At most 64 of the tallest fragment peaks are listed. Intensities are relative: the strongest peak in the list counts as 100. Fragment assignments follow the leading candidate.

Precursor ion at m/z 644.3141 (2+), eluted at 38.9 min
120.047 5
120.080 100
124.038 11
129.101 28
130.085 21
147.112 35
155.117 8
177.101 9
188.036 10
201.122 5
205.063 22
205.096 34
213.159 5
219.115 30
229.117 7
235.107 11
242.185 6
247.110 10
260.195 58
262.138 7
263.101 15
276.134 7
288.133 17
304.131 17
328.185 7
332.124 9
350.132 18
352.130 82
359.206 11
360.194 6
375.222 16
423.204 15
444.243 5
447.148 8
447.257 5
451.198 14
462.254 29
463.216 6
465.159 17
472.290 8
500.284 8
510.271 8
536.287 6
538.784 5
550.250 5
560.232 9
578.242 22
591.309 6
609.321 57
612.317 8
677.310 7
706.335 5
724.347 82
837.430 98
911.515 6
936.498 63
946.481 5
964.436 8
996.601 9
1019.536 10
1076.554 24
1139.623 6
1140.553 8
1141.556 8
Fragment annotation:
* 147.112 = y1 +K
* 260.195 = y2 +L
* 375.222 = y3 +D
* 462.254 = y4 +S
* 609.321 = y5 +F
* 724.347 = y6 +D
* 837.430 = y7 +I
* 936.498 = y8 +V
* 1140.553 = y10 +GM[+15.9949]
* 205.096 = b2 +FG
* 352.130 = b3 +M[+15.9949]
* 451.198 = b4 +V
* 129.101 = y1-H2O
* 130.085 = y1-NH3
* 242.185 = y2-H2O
* 444.243 = y4-H2O
* 591.309 = y5-H2O
* 706.335 = y6-H2O
* 1019.536 = y9-CH4SO
* 1076.554 = y10-CH4SO
* 288.133 = b3-CH4SO
* 500.284 = b5-CH4SO
* 964.436 = b9-CH4SO
* 177.101 = a2
* 423.204 = a4
* 612.317 = parent-CH4SO^2
* 201.122 = internal ID-CO
* 205.063 = internal GM[+15.9949]
* 213.159 = internal VI
* 219.115 = internal M[+15.9949]V-CO
* 229.117 = internal ID
* 235.107 = internal FS
* 247.110 = internal M[+15.9949]V
* 263.101 = internal DF
* 304.131 = internal GM[+15.9949]V
* 328.185 = internal VID
* 332.124 = internal DFS-H2O
* 350.132 = internal DFS
* 360.194 = internal M[+15.9949]VI
* 463.216 = internal IDFS
* 465.159 = internal DFSD
* 120.080 = immonium F
* 1141.556 = y10 13C
Candidate: FGM[+15.9949]VIDFSDLK [0.99]
Formula: C59H90N12O18S; Precursor error: -6.2 ppm; Backbone bonds with an ion: 10 of 10; From protein: 6-carboxy-5,6,7,8-tetrahydropterin synthase (Fjoh_0596, A5FME1); Observed mass: 1286.614 Da

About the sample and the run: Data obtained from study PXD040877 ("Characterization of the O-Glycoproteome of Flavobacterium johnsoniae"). Organism: Flavobacterium johnsoniae UW101. Recorded for this sample: strain: UW101; material: soluble fraction; extract: SDS-PAGE gel bands, trypsin digest. Protein digestion was performed with trypsin. The spectra were recorded on Orbitrap Fusion Lumos.